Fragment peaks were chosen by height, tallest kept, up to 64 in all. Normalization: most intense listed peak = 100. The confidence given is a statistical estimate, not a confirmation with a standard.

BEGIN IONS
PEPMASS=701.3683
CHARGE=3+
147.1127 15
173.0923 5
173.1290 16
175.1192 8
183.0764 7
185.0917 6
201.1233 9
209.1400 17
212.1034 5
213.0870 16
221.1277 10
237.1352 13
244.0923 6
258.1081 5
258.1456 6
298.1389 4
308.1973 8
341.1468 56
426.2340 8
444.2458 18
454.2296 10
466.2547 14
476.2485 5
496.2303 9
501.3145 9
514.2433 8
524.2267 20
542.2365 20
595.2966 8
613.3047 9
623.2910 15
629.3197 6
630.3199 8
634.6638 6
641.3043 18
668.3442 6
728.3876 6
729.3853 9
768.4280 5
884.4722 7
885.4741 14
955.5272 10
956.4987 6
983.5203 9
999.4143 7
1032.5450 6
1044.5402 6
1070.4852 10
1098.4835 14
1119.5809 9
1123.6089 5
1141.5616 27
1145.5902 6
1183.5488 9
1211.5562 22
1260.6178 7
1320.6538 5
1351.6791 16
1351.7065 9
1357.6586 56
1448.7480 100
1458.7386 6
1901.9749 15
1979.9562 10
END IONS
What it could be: {"VTPDQLPPLPAHQELPAEK with a sodium ion in place of a proton (+21.982 Da); the site is not settled": "possible, 40%"}
Measured neutral mass: 2101.083 Da
Peak assignments:
1448.7480  y13
341.1468  int(PDQ)
1141.5616  y10
173.1290  a2
147.1127  y1
1901.9749  y17
454.2296  int(PDQL)
1351.7065  y12
201.1233  b2
308.1973  int(LPP)
514.2433  y9-NH3(2+)
634.6638  y17(3+)
668.3442  y18(3+)
185.0917  y3(2+)
298.1389  y2

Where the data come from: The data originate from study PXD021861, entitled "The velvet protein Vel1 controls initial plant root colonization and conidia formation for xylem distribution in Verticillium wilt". The sample comes from Verticillium dahliae JR2. Conditions of this sample: strain: JR2; material: mycelium; medium: potato dextrose medium; time: 72 h growth; extract: GFP-Trap affinity pull-down. The protease here was trypsin. The mass spectrometer used for acquisition was Q Exactive HF. Charge deconvolution was applied to those fragments whose charge was readable.